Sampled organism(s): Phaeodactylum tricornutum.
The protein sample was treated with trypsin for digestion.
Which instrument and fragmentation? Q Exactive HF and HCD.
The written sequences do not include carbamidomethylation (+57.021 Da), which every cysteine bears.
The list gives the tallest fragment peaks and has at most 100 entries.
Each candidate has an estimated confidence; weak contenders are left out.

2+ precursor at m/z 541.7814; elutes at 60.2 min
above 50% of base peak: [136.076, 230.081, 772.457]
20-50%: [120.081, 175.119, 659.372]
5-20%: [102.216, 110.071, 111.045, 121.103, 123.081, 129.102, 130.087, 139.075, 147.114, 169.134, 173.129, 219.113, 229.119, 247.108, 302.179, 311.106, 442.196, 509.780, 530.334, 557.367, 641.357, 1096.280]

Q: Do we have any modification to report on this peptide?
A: Yes, oxidation on M2.

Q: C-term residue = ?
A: Arginine, symbol R.

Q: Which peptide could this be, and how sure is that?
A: YM[Oxidation]IEEILR
Confidence in the match: 99%

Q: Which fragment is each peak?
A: 136.076 is imm(Y); 175.119 is y1; 247.108 is b2-CH4SO; 311.106 is b2; 509.780 is precursor-CH4SO++; 530.334 is y4; 641.357 is y5-H2O; 659.372 is y5; 772.457 is y6